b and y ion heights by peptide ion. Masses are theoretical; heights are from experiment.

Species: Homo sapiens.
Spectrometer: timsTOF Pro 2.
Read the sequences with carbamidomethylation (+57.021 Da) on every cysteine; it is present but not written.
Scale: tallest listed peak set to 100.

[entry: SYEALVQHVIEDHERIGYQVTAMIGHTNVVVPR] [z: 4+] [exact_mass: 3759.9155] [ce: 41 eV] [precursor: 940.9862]
# mz, I (%), Annotation
1655.878, 64, y29++
1420.705, 38, b25++
1417.243, 65, y25++
1392.195, 51, b24++
1384.674, 49, b12
1269.647, 32, b11
1246.645, 81, y22++
1222.672, 28, y11
1184.090, 78, b20++
1091.632, 14, y10
1027.521, 89, b9
978.548, 40, y9
960.484, 53, b16++
928.452, 53, b8
921.526, 67, y8
791.393, 36, b7
784.468, 15, y7
683.420, 46, y6
647.358, 100, y12++
569.377, 35, y5
564.266, 60, b5
489.778, 15, y9++
470.309, 79, y4
461.267, 17, y8++
451.182, 31, b4
380.145, 14, b3
251.103, 31, b2
//

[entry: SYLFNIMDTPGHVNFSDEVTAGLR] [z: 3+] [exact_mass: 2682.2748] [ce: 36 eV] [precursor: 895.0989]
# mz, I (%), Annotation
1699.840, 17, y16
1307.659, 45, y12
1217.097, 34, y22++
1208.591, 17, y11
1087.021, 36, y20++
1029.999, 53, y19++
973.457, 62, y18++
947.479, 48, y9
869.423, 16, b7
850.424, 70, y16++
799.900, 72, y15++
745.420, 39, y7
625.298, 100, b5
616.378, 41, y6
511.255, 16, b4
364.187, 17, b3
251.103, 84, b2
//

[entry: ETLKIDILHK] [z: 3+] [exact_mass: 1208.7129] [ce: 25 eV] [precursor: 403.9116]
# mz, I (%), Annotation
866.546, 37, y7
738.451, 43, y6
625.367, 43, y5
510.340, 74, y4
433.777, 60, y7++
397.256, 63, y3
369.729, 72, y6++
344.182, 31, b3
284.172, 100, y2
//

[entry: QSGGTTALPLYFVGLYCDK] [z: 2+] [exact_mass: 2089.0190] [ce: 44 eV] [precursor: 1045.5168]
# mz, I (%), Annotation
1374.676, 78, y11
1164.539, 22, y9
854.408, 73, y7
755.339, 62, y6
716.357, 100, b8
698.318, 53, y5
603.273, 47, b7
585.234, 49, y4
//

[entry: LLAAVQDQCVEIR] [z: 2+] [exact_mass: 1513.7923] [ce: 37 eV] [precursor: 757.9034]
# mz, I (%), Annotation
1288.631, 14, y11
1217.594, 16, y10
1146.557, 51, y9
1047.489, 100, y8
919.430, 79, y7
804.403, 66, y6
711.404, 34, b7
676.345, 41, y5
516.314, 14, y4
417.246, 71, y3
369.250, 36, b4
298.213, 57, b3
288.203, 60, y2
//

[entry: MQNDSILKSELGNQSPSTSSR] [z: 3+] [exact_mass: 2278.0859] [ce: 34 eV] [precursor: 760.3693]
# mz, I (%), Annotation
1558.753, 36, b14
1349.629, 39, y13
1259.630, 60, b11
1133.555, 61, y11
1074.530, 19, y20++
1020.470, 44, y10
1010.501, 74, y19++
963.449, 14, y9
953.479, 63, y18++
849.406, 16, y8
823.396, 33, b15++
802.376, 30, b7
795.908, 16, y15++
779.880, 14, b14++
721.348, 73, y7
715.851, 14, b13++
689.292, 37, b6
634.315, 74, y6
631.802, 36, y12++
630.319, 16, b11++
576.208, 14, b5
567.281, 100, y11++
537.263, 69, y5
510.739, 97, y10++
489.176, 14, b4
450.231, 76, y4
425.207, 71, y8++
374.149, 31, b3
349.183, 73, y3
317.661, 89, y6++
260.106, 59, b2
//

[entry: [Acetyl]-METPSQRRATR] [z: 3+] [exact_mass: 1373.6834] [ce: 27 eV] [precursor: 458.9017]
# mz, I (%), Annotation
1028.494, 5, b8
601.323, 100, y10++
600.793, 19, b10++
536.802, 60, y9++
503.305, 22, y4
486.278, 92, y8++
437.752, 85, y7++
347.204, 27, y3
330.207, 27, y5++
303.101, 14, b2
276.167, 6, y2
252.156, 19, y4++
//